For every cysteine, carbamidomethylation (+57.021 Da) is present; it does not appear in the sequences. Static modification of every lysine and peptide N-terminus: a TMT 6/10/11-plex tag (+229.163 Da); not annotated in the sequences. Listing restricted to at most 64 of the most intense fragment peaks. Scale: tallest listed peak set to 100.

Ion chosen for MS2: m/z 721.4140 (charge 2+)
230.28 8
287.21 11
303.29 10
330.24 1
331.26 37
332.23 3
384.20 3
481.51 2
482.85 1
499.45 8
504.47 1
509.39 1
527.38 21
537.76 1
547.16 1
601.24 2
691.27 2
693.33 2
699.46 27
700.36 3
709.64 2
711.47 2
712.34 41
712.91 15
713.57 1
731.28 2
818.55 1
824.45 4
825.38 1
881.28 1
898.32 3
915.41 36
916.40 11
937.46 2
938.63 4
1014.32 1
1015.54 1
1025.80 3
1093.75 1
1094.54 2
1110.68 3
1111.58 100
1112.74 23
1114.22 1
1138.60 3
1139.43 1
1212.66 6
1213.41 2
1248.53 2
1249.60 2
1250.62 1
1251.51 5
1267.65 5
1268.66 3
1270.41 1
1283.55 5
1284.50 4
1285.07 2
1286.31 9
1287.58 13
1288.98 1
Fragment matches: {"915.41": "y8", "1111.58": "y10", "331.26": "b1", "527.38": "b3", "711.47": "b5", "824.45": "b6", "938.63": "b7", "1025.80": "b8", "1138.60": "b9", "1267.65": "b10", "287.21": "y2-NH3", "601.24": "y5-NH3", "898.32": "y8-NH3", "1094.54": "y10-NH3", "303.29": "a1", "499.45": "a3", "1110.68": "a9", "712.34": "precursor-H2O 2+", "825.38": "b6 iso1", "916.40": "y8 iso1", "1112.74": "y10 iso1", "1139.43": "b9 iso1", "1268.66": "b10 iso1"}
Matches:
1) TPVPSINSIER - very strong
Modifications: only the fixed ones
Precursor error: -0.3 ppm
Intensity explained: 71%
Cleavages seen: 8 of 10
From protein: Large ribosomal subunit protein uL13c (rpl13, B1X4Y2)
Order not shown by the fragments: P2-V3, P4-S5

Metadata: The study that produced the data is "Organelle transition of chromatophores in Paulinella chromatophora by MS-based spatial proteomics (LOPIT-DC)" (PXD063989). Species sampled: Paulinella chromatophora. Sample conditions: material: cells; channels: 10 differential centrifugation fractions plus whole cell lysate. Protease used: trypsin. Instrument = Orbitrap Fusion Lumos; fragmentation = CID. Low-resolution MS/MS; allow 0.5 m/z on fragment masses.